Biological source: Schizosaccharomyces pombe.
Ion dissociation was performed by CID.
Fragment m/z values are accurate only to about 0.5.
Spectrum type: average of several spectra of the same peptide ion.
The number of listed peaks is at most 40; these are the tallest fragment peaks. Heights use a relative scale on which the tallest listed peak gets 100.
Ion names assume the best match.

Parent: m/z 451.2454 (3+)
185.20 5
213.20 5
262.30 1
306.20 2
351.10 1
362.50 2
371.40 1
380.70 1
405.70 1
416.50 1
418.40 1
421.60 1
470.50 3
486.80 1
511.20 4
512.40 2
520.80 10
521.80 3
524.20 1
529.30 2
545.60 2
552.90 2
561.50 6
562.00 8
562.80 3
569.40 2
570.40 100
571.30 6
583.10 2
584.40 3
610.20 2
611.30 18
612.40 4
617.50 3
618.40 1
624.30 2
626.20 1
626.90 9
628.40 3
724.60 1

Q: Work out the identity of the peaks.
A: {"185.20": "a2", "213.20": "b2", "470.50": "y8(2+)", "520.80": "y9(2+)", "561.50": "y10-18(2+)", "570.40": "y10(2+)", "611.30": "y5", "612.40": "y5 isotope", "626.90": "y11(2+)", "628.40": "b6"}

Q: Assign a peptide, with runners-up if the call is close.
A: VIVTNTIPHDDK
Confidence: near certain

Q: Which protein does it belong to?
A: Ribose-phosphate pyrophosphokinase 2 (SPCC1620.06c, O94413), residues 272 to 283.